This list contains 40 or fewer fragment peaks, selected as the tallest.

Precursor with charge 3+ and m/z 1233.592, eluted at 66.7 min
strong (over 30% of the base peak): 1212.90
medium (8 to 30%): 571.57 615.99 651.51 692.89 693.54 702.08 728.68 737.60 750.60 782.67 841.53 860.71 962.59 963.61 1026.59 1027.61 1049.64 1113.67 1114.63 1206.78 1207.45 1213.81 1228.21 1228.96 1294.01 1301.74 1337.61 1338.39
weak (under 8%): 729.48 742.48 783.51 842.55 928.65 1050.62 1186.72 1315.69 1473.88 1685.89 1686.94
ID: RGTVAQEVSSSGAATAYTLVADGGAQHSPQSM[Oxidation]ASFSR (90%)
Calculated monoisotopic mass: 3697.7391 Da
Share of listed intensity explained: 55%
Species: Toxoplasma gondii
Order not fixed by the main ion series: R1-E7, S10-A13, Y17-D22, G23-H27, P29-R37
Peak identities:
1212.90 → b13-H2O
1026.59 → y9
782.67 → y15++
1213.81 → b13-H2O isotope
615.99 → b13++
1113.67 → y10 or y21++
1027.61 → y9 isotope
841.53 → b8
860.71 → b18-H2O++ or y26-H2O+++
1337.61 → b28++
651.51 → b14++
702.08 → b15++
1294.01 → b27++
737.60 → b16++
1301.74 → b14
742.48 → b7
1473.88 → b16
842.55 → b8 isotope
928.65 → b9

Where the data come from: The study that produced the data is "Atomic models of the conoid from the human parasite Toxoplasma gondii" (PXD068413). The sample analysed here came from Toxoplasma gondii. Cryo-EM structures of the Toxoplasma gondii conoid complexes were determined and conoid proteins identified. Proteomics of isolated conoid preparations (gel-separated, pooled sections) supported protein identification; a single run is deposited. Proteolytic enzyme: trypsin. Acquisition instrument: Orbitrap Eclipse. The fragment scans are low resolution (about ±0.5 m/z).